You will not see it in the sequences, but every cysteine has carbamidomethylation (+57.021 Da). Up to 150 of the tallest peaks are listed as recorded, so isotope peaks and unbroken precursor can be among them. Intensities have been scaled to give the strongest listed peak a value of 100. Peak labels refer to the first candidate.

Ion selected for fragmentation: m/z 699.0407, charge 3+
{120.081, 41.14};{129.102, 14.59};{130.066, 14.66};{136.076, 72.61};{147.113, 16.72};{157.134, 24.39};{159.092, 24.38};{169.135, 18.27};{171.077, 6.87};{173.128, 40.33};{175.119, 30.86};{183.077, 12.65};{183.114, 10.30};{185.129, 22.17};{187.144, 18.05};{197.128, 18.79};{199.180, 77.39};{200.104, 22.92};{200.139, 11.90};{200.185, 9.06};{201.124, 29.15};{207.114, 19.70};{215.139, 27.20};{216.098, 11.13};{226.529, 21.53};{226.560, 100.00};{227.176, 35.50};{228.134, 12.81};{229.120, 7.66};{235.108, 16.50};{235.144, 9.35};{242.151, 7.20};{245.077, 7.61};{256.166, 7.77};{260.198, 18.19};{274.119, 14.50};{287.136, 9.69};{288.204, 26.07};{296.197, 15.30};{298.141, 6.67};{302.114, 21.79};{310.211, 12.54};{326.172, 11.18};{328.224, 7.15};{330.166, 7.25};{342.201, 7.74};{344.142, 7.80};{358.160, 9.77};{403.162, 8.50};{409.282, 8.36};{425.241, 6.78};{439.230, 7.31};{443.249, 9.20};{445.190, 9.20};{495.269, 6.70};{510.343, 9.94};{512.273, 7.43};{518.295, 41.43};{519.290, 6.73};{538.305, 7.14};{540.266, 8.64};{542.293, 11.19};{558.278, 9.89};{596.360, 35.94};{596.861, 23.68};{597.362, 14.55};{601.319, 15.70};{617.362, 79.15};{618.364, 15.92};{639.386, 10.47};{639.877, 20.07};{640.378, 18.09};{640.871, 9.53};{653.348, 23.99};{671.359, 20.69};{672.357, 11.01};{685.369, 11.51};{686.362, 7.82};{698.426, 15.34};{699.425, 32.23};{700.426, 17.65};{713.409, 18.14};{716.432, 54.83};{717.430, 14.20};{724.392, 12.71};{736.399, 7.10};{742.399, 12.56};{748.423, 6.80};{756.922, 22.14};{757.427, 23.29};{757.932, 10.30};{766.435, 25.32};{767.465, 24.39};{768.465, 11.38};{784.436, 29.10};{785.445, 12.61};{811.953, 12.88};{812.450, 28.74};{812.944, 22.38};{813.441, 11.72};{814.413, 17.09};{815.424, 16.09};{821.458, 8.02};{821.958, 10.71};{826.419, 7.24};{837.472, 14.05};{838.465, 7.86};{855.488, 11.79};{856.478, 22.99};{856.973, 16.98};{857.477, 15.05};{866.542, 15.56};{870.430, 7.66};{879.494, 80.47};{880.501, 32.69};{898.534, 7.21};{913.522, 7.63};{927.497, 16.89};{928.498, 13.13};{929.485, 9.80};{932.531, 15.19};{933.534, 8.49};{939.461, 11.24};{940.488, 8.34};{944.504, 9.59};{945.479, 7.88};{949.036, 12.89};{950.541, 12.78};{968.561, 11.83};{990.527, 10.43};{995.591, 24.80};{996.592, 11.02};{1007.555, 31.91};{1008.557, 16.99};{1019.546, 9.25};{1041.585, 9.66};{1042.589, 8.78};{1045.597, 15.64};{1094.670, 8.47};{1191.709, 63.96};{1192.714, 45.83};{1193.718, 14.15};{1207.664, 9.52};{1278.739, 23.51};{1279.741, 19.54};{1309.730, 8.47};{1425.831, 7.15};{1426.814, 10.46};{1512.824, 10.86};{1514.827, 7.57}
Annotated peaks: 175.119 [y1], 288.204 [y2], 518.295 [y4], 617.362 [y5], 716.432 [y6], 879.494 [y7], 1007.555 [y8], 1207.664 [y10], 215.139 [b2], 990.527 [y8-NH3], 495.269 [y8-H2O²⁺], 197.128 [b2-H2O], 296.197 [b3-H2O], 512.273 [b5-H2O], 870.430 [b8-H2O], 187.144 [a2], 330.166 [int VTE], 403.162 [int SEW], 443.249 [int VTEL], 136.076 [immonium Y], 159.092 [immonium W], 618.364 [y5 M+1], 717.430 [y6 M+1], 880.501 [y7 M+1], 1008.557 [y8 M+1]
Best candidate: LTVSEWATSLQYVVTELR (prob. 98%)
Calculated mass: 2094.0997 Da
Mass error: +0.3 ppm
Intensity explained: 25%
Termini: one end was not made by the enzyme
Residues whose order the peaks leave open: L1-T2, V3-T8, S9-L10, T15-E16

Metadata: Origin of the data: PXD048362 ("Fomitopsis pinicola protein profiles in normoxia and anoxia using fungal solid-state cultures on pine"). The sample was sourced from Fomitopsis pinicola. Protease for the digest: trypsin. Instrument: Orbitrap Exploris 480.